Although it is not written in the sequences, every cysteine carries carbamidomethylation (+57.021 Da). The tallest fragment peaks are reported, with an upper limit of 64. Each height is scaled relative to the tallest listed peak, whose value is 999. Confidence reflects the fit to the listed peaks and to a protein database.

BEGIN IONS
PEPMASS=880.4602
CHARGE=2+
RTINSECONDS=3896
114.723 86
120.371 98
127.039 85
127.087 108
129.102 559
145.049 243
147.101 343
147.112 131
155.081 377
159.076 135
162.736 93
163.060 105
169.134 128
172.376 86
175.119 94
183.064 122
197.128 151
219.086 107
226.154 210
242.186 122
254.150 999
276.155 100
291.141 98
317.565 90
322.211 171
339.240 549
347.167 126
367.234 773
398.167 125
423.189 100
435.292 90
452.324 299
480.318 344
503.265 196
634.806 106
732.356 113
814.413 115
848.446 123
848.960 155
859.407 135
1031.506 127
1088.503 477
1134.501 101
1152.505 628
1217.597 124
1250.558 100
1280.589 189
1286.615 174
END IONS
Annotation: 147.11: y1 +K, 276.16: y2 +E, 423.19: y3 +M[Oxidation], 1152.51: y10, 155.08: b2 +GP, 254.15: b3 +V, 367.23: b4 +I, 480.32: b5 +L, 129.10: y1-H2O, 1088.50: y10-CH4SO, 1134.50: y10-H2O, 127.09: a2, 226.15: a3, 339.24: a4, 452.32: a5, 169.13: internal PV-CO, 197.13: internal PV, 242.19: internal LK
Ranking: {"GPVILKPSDTSELM[Oxidation]EK": "near certain, 99%"}
Theoretical neutral mass: 1758.9074 Da
Explained intensity: 61%
Bond coverage: 8 of 15
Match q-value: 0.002
From protein: Dynein gamma chain, flagellar outer arm (ODA2, Q39575)
Residues: 1409-1424
Neutral mass: 1758.906 Da
Residues whose order the peaks leave open: G1-P2, P7-L13

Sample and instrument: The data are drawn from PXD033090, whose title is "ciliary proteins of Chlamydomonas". Sample species: Chlamydomonas reinhardtii. Conditions of this sample: strain: 21gr (CC-1690, mt+); genotype: wild type; material: cilia. Digestion enzyme: trypsin. Instrument: Q Exactive HF; fragmentation: HCD.